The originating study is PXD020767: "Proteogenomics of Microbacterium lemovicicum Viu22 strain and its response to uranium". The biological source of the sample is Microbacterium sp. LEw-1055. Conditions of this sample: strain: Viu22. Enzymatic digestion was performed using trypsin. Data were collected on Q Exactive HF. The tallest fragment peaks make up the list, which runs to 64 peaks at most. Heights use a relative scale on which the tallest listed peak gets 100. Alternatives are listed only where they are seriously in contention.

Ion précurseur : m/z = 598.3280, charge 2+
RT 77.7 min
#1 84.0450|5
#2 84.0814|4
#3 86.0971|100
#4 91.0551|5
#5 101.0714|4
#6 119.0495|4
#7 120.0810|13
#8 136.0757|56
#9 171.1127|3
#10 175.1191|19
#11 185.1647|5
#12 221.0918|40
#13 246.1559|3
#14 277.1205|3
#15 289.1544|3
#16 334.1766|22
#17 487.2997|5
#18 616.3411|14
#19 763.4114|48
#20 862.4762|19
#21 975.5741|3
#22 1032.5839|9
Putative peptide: YGLVFEQIAR
Conf.: 99%
Matched intensity: 94%
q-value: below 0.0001
Residues whose order the peaks leave open: Q7-I8
Peak identities: {"Imm-E-H2O": 84.0450, "Imm-L/I": 86.0971, "Imm-Q": 101.0714, "Imm-F": 120.0810, "Imm-Y": 136.0757, "internal-GL": 171.1127, "y1+": 175.1191, "b2+": 221.0918, "y2+": 246.1559, "internal-FE": 277.1205, "b3+": 334.1766, "y4+": 487.2997, "y5+": 616.3411, "y6+": 763.4114, "y7+": 862.4762, "y9+": 1032.5839}